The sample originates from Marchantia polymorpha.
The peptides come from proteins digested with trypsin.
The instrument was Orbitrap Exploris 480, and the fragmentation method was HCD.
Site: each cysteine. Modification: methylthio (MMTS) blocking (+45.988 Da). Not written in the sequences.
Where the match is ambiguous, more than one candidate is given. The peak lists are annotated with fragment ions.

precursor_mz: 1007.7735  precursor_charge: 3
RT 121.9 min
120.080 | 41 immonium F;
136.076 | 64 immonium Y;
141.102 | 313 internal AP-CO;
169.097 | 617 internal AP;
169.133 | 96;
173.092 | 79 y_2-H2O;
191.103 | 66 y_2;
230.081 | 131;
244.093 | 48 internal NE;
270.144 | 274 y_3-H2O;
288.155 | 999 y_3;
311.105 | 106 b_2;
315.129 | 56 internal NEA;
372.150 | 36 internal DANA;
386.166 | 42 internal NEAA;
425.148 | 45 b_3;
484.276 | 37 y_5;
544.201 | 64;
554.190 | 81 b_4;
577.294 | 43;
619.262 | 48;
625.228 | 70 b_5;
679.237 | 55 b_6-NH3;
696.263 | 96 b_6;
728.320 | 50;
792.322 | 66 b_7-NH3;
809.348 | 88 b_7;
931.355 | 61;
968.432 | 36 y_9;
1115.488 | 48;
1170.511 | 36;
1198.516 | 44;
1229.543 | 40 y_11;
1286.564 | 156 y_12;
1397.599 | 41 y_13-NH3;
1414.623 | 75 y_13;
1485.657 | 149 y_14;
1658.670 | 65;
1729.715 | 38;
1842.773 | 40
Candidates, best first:
  YM[Oxidation]NEAALGDANADAIAQGNFFEDAPVPAT + a sodium ion in place of a proton (+21.982 Da) (site open), highly likely
Protein: Ribulose bisphosphate carboxylase/oxygenase activase, chloroplastic (Mp_3g03990, A0AAF6AX84)
Observed mass: 3020.299 Da